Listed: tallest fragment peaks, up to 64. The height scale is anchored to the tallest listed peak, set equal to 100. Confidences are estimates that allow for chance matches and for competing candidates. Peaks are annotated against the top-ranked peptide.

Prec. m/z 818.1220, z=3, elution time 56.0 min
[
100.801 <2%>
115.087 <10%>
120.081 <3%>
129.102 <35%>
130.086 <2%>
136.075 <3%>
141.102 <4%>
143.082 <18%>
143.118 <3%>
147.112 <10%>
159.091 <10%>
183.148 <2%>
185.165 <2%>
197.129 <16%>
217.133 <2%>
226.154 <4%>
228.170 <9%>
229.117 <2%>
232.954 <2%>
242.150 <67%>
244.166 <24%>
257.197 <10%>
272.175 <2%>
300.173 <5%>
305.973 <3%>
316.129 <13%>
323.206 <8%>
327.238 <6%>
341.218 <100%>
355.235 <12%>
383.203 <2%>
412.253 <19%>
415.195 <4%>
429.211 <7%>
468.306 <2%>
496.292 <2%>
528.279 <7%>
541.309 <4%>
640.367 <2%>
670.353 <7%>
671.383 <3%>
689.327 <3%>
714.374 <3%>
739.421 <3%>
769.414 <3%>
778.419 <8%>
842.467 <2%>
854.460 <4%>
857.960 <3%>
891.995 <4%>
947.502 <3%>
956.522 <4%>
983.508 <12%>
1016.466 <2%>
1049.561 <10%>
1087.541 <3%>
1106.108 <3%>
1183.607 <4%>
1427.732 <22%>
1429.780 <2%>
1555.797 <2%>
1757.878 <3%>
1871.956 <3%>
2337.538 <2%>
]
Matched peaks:
y1 +K 147.112
y2 +P 244.166
y3 +P 341.218
y4 +A 412.253
y6 +EV 640.367
y7 +V 739.421
y8 +D 854.460
y9 +E 983.508
y11 +SI 1183.607
y13 +PF 1427.732
y13 2+ 714.374
y14 2+ +K 778.419
y15 2+ +K 842.467
y16 2+ +V 891.995
y17 2+ +E 956.522
y18 2+ +W 1049.561
y19 2+ +L 1106.108
b2 +AA 143.082
b3 +V 242.150
b4 +L 355.235
b5 +W 541.309
b6 +E 670.353
b7 +V 769.414
y1-H2O 129.102
y1-NH3 130.086
y2-H2O 226.154
y3-H2O 323.206
y17-H2O 2+ 947.502
a2 115.087
a4 327.238
VK internal 228.170
EV internal 229.117
KK internal 257.197
WE internal 316.129
WEV internal 415.195
LWE internal 429.211
VLWE internal 528.279
F immonium 120.081
W immonium 159.091
Plausible peptides:
- AAVLWEVKKPFSIEDVEVAPPK (0.99)
Mods: none; Mass error: +1.2 ppm; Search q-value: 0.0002; Protein match: All-trans-retinol dehydrogenase [NAD(+)] ADH1B (ADH1B, P00325); Location: 12-33; Protein's organism: Homo sapiens; Measured neutral mass: 2451.344 Da

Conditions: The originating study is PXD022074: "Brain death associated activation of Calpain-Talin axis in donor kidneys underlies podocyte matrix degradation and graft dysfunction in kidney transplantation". The specimen is from Homo sapiens. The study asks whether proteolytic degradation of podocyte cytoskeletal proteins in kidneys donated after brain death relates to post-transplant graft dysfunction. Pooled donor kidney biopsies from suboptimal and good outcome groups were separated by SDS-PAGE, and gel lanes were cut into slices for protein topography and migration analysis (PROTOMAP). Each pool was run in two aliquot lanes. Sample details: run type: fraction series; material: kidney cortex biopsy, pooled; fraction: gel slice 15. Enzyme: trypsin. Run on Q Exactive HF.